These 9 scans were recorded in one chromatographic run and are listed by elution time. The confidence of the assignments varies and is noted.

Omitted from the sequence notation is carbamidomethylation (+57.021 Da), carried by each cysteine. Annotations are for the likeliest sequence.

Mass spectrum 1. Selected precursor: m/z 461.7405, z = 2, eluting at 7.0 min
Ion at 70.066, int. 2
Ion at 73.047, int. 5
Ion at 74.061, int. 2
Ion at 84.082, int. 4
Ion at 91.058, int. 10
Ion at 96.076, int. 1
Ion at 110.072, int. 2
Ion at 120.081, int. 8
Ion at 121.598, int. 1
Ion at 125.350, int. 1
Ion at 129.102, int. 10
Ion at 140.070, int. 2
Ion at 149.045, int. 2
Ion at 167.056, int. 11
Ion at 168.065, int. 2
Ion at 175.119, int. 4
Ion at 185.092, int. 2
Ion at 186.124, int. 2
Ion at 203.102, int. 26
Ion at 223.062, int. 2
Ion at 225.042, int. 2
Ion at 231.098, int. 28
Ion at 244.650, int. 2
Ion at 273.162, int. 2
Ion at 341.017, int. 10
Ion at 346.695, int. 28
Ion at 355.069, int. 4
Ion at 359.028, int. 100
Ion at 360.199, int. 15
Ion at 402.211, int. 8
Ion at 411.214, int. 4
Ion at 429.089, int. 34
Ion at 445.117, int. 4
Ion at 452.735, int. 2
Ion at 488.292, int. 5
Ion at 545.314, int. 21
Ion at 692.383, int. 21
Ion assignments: 175.119: y1 +R; 360.199: y4 +GGA; 488.292: y5 +K; 244.650: y5^2; 545.314: y6 +G; 273.162: y6^2; 692.383: y7 +F; 346.695: y7^2; 411.214: y8^2 +E; 231.098: b2 +TE; 402.211: y8-H2O^2; 74.061: a1; 203.102: a2; 452.735: precursor-H2O^2; 186.124: int GK; 84.082: K-NH3 immonium; 120.081: F immonium
Ranking: {"TEFGKGGAR": "very likely, 95%"}
Modified residues: none | Calculated mass: 921.4668 Da | Precursor error: -0.4 ppm | Share of listed intensity explained: 47% | Neutral mass: 921.466 Da

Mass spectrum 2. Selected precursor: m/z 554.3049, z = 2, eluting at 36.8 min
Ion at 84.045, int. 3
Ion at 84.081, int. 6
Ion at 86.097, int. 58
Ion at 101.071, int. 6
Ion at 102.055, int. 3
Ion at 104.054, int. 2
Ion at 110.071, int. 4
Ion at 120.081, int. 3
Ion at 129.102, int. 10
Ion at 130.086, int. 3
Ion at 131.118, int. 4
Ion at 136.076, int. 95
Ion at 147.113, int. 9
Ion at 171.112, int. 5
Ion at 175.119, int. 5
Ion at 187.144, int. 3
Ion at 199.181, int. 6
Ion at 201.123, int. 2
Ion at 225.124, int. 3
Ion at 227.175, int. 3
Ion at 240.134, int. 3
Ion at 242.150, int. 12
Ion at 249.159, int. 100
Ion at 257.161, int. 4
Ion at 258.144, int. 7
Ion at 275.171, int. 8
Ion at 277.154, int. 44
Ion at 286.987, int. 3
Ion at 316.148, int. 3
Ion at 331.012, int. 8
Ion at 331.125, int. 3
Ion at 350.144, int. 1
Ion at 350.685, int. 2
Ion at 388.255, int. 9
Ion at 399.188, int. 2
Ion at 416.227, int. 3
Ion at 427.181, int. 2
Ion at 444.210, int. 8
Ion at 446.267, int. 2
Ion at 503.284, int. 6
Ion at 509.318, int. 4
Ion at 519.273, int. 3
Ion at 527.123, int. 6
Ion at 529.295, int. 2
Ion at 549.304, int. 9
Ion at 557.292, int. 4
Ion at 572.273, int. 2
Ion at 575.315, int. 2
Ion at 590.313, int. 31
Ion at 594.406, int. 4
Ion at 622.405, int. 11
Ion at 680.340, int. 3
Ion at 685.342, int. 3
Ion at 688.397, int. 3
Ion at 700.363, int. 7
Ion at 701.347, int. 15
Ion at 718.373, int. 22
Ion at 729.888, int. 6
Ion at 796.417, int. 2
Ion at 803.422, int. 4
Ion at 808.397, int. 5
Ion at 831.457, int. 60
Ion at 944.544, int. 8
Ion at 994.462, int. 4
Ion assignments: no assignments
Ranking: unidentified
Neutral mass: 1106.595 Da

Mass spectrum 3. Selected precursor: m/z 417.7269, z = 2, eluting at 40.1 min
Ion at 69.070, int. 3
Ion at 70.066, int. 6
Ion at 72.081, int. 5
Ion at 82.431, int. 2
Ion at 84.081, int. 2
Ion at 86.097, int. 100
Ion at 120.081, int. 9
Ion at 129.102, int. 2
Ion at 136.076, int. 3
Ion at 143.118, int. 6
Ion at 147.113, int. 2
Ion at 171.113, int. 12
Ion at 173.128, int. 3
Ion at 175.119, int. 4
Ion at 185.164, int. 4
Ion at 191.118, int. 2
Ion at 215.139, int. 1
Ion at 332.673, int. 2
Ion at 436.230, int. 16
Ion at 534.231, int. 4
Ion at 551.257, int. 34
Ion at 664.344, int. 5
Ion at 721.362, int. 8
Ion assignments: no assignments
Ranking: unassigned
Neutral mass: 833.439 Da

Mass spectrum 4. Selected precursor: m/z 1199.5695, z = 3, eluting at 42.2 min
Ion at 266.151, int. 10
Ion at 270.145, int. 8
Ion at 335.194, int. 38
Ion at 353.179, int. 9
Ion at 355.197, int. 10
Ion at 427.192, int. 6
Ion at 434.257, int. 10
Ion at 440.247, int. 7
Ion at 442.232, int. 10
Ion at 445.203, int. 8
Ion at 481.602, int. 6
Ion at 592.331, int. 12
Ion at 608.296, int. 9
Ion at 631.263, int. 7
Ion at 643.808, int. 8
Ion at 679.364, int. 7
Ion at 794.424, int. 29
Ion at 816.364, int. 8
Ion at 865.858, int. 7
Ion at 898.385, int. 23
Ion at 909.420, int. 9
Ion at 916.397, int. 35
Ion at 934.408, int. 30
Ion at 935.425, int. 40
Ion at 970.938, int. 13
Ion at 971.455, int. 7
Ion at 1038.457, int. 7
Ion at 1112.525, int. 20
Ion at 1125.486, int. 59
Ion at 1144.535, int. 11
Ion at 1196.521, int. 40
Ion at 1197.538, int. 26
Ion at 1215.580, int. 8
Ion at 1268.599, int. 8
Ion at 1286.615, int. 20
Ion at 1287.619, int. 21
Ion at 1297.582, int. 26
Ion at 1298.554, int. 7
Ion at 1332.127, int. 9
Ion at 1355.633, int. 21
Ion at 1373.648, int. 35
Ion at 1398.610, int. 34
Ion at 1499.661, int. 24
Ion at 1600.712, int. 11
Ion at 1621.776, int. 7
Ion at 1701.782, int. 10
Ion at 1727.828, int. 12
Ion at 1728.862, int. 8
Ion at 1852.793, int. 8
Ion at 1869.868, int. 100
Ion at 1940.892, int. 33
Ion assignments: no assignments
Ranking: no reliable match
Neutral mass: 3595.687 Da

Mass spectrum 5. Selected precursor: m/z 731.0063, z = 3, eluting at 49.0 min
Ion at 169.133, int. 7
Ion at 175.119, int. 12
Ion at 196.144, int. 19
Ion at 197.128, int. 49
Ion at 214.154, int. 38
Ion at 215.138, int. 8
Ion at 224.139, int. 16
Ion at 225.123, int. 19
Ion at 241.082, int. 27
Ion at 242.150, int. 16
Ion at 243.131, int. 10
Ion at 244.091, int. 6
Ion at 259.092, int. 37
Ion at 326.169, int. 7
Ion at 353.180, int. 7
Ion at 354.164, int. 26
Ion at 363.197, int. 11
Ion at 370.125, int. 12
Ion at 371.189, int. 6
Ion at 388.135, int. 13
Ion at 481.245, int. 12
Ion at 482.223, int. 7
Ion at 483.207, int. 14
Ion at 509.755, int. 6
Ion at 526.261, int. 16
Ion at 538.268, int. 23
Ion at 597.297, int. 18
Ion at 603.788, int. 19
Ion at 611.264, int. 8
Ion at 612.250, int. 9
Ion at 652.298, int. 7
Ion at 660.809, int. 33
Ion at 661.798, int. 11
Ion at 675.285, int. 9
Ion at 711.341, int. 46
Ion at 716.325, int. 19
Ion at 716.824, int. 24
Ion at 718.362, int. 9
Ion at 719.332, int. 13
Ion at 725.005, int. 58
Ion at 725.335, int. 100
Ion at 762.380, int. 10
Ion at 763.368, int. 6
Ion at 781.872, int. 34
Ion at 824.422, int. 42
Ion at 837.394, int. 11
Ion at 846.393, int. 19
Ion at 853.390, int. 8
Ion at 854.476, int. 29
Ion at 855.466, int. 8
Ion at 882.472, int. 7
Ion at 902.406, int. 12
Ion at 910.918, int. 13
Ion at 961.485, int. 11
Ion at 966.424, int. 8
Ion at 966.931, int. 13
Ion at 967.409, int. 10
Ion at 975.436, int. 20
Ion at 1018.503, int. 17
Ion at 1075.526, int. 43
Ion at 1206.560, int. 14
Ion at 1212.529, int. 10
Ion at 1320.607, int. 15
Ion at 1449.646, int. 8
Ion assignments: no assignments
Ranking: not identified
Neutral mass: 2189.997 Da

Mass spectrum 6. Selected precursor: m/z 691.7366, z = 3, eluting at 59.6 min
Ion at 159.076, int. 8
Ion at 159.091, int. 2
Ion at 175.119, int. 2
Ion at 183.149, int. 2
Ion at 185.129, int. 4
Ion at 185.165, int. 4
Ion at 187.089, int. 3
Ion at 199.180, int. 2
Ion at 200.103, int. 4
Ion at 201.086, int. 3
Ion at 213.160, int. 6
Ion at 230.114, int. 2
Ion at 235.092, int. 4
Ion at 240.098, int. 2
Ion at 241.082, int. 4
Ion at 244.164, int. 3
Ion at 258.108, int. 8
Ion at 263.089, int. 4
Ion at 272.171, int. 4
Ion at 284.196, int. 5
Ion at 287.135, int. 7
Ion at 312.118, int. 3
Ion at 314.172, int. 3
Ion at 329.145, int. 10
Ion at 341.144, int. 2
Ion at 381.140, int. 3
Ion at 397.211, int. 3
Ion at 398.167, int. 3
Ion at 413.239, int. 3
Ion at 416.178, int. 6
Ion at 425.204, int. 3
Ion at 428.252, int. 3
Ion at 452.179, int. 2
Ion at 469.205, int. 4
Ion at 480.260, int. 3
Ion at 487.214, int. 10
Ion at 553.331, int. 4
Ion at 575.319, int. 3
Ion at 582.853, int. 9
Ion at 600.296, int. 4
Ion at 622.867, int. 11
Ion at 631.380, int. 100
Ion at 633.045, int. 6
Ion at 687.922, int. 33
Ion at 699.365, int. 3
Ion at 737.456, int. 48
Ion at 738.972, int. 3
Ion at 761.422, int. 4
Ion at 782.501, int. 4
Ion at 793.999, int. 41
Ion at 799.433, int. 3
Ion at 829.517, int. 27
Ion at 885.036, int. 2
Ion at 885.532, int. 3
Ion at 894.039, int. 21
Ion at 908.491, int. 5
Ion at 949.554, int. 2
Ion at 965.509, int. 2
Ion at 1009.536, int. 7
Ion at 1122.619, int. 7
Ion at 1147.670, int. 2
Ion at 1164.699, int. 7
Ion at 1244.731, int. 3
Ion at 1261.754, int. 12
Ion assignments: no assignments
Ranking: no peptide assigned
Neutral mass: 2072.188 Da

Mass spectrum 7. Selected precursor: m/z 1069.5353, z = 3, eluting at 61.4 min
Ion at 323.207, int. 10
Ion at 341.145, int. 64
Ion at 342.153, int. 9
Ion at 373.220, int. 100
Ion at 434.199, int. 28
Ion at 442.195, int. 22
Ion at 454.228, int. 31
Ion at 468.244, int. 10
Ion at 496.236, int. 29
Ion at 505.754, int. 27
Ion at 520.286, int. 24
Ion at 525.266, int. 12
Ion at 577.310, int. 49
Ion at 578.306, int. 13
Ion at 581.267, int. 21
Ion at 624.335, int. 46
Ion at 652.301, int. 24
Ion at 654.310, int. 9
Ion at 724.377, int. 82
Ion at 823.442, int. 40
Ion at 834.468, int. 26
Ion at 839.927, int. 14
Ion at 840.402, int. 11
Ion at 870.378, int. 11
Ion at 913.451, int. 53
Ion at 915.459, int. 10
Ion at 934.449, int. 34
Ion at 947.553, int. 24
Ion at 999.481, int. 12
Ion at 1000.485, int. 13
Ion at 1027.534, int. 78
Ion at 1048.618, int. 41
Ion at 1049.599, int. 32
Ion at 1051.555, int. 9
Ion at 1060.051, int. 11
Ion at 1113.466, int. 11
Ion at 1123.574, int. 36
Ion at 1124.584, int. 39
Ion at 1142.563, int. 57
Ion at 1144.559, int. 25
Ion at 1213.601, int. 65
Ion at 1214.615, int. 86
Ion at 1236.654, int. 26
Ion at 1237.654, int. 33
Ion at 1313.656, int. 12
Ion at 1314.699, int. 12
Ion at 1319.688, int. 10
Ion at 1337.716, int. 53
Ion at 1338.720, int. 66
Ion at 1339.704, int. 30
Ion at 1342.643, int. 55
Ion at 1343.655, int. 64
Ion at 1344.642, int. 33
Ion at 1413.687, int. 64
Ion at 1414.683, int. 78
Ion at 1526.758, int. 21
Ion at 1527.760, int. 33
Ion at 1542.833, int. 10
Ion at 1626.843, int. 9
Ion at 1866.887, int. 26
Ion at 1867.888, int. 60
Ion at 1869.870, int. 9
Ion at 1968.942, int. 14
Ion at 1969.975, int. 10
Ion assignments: no assignments
Ranking: not identified
Neutral mass: 3205.584 Da

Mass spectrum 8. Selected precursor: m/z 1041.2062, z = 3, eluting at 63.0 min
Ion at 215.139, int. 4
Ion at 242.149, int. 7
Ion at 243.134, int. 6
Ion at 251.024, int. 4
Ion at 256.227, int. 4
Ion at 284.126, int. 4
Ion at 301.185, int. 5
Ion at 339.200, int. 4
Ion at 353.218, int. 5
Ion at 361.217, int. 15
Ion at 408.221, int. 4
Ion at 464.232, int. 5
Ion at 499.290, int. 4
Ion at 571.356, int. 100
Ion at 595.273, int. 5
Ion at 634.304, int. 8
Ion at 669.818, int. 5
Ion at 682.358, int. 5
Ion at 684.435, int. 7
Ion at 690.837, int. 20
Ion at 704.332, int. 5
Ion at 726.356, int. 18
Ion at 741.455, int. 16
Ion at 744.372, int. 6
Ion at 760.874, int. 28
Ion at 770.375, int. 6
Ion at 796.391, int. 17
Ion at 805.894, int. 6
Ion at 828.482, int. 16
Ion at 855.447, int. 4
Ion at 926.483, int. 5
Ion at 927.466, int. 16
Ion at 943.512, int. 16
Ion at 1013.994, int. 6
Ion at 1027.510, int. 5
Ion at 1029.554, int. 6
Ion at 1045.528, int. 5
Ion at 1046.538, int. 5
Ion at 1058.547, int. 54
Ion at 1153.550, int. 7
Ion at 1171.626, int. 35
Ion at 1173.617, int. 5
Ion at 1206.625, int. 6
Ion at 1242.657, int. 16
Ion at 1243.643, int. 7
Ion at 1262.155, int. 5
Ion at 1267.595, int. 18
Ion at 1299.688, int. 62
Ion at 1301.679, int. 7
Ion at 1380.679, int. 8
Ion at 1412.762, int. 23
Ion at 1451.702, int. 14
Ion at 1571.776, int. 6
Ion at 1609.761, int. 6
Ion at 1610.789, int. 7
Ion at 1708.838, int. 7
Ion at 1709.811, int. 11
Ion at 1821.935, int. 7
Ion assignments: no assignments
Ranking: unknown
Neutral mass: 3120.597 Da
Several fragments fit a peptide of similar m/z: IVVAEDHYPEGGLASAVLGALDDSGLPLSVR, 3+, precursor 1040.88. Ions: 361.217: y3; 571.356: y5; 1058.547: y10; 1153.550: b10; 1171.626: y11; 1267.595: b12; 1299.688: y13; 1380.679: b13; 1821.935: b18

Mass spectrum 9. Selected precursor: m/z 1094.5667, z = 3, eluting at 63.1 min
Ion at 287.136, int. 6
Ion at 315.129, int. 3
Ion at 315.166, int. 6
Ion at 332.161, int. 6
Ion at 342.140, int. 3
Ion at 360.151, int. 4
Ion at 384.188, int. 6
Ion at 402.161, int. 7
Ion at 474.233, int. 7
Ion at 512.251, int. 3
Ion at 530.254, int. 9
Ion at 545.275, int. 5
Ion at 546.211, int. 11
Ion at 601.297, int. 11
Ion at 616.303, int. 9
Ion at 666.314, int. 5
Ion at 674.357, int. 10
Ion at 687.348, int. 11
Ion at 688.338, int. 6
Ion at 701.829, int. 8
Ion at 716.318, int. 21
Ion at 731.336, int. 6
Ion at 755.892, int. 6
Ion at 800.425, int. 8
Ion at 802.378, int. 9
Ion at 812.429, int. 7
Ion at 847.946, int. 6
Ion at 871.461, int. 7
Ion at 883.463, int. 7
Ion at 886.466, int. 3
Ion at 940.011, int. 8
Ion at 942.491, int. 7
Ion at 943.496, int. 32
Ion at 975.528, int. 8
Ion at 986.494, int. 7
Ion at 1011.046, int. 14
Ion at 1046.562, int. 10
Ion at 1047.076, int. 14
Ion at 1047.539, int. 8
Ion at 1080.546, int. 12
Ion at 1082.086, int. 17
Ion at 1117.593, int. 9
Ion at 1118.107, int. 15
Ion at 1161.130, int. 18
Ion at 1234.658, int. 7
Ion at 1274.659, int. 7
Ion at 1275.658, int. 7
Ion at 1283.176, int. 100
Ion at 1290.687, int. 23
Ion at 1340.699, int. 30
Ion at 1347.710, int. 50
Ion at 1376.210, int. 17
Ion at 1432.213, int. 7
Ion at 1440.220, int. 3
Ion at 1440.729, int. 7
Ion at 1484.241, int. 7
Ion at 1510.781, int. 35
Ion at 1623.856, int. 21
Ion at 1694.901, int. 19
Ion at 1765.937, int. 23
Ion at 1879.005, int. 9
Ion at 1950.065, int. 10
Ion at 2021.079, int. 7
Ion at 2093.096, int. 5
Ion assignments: no assignments
Ranking: no peptide assigned
Neutral mass: 3280.678 Da

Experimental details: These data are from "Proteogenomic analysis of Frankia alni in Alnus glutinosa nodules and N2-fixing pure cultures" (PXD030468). The sample was obtained from Frankia alni. Proteogenomic comparison of the nitrogen-fixing actinobacterium Frankia alni in symbiosis (Alnus glutinosa root nodules, 21 days after inoculation) with nitrogen-replete pure cultures grown on propionate and ammonium. Proteins were quantified by spectral counting to find those more or less abundant in nodules. Experimental condition: strain: ACN14a. The proteins had been digested by trypsin. Measurements were performed with Q Exactive HF as the instrument.